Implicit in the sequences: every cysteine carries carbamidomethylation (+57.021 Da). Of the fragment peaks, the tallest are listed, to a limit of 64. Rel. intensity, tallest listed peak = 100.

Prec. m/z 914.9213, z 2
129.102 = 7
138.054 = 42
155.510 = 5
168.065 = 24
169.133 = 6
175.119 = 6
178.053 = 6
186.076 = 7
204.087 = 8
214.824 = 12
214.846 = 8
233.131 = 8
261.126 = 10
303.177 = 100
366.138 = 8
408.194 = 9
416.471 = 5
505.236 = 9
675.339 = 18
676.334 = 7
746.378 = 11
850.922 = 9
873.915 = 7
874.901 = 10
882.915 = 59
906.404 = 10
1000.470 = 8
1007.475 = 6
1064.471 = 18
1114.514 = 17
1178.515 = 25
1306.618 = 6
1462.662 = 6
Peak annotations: 175.119 (y1); 233.131 (a2); 261.126 (b2); 303.177 (y2); 408.194 (b3); 505.236 (y4); 675.339 (y6); 746.378 (y7); 882.915 (precursor-CH4SO²⁺); 906.404 (precursor-NH3²⁺); 1064.471 (y10); 1178.515 (y11); 1306.618 (y12); 1462.662 (b14-CH4SO)
Assignment: M(ox)LFDKNGNM(ox)AGISDQR
Confidence: 99%
Molecular formula: C74H121N23O27S2; Theoretical neutral mass: 1827.8244 Da; Mass error: +2.0 ppm; Explained intensity: 59%; From protein: Heparin cofactor 2 (SERPIND1, P05546); Neutral mass: 1827.828 Da; Stretches of unproven order: M1-L2, G7-M9, G11-I12, S13-D14

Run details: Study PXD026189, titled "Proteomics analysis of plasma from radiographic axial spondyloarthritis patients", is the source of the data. organism=Homo sapiens. Plasma proteomics of biologic-naive axial spondyloarthritis patients before and during treatment with the TNF inhibitor adalimumab, sampled at baseline, day 3-5, week 2 and week 14. Patients were classified as responders or non-responders by ASAS20 at week 14 to find markers of treatment effect and response. Proteins were digested with trypsin. The experiment used Q Exactive HF as its mass spectrometer.